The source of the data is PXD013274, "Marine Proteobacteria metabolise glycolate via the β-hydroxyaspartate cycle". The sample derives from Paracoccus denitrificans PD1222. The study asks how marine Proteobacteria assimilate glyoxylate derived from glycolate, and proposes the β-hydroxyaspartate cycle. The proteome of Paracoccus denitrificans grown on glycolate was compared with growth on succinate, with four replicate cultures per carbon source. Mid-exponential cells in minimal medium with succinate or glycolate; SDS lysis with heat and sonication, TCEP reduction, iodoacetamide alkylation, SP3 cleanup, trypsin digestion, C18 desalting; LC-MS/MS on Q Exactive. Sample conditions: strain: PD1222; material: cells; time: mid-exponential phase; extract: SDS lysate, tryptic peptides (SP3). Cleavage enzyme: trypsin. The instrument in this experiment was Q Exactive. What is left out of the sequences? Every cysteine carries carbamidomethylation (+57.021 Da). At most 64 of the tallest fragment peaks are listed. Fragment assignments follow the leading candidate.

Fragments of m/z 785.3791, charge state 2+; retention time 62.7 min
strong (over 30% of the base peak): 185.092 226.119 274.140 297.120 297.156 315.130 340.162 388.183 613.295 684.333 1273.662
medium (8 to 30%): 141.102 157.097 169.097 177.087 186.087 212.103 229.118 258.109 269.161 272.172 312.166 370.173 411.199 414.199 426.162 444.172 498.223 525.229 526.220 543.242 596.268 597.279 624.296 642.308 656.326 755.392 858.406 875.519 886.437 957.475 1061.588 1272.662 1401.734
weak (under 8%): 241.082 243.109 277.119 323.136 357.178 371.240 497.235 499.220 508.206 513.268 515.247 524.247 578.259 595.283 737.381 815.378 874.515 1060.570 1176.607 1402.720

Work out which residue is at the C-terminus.
Alanine [A].

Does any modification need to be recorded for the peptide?
Negative.

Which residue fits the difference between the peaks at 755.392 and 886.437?
The match is methionine (M): gap 131.045, residue mass 131.040.

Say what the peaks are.
141.102 int AP-CO
157.097 int PS-CO
169.097 int AP
177.087 y2
185.092 int PS
186.087 int GQ
212.103 int NP
226.119 int PQ
229.118 int EV
243.109 int QN
258.109 int QE
274.140 y3
297.120 b3-H2O
297.156 int APQ
315.130 b3
340.162 int PQN
357.178 int QEV
370.173 y4-H2O
388.183 y4
411.199 int APQN
414.199 int GQEV
426.162 b4-H2O
444.172 b4
499.220 y5-NH3
515.247 a5
524.247 int PQNPS
525.229 b5-H2O
526.220 b5-NH3
543.242 b5
595.283 y6-H2O
596.268 y6-NH3
613.295 y6
624.296 b6-H2O
642.308 b6
684.333 y7
737.381 b7-H2O
755.392 b7
815.378 y8
886.437 b8
957.475 b9

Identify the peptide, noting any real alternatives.
EGQEVVIMAPQNPSA
Match confidence: firm
Could also be: none

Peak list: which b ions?
b3, b4, b5, b6, b7, b8 and b9.

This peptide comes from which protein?
Phosphoribosyl-AMP cyclohydrolase (hisI, A1B9F2), residues 107 to 121.

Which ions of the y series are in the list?
y2, y3, y4, y6, y7 and y8.

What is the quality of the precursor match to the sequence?
The computed m/z is 785.3825; the error is therefore -4.3 ppm.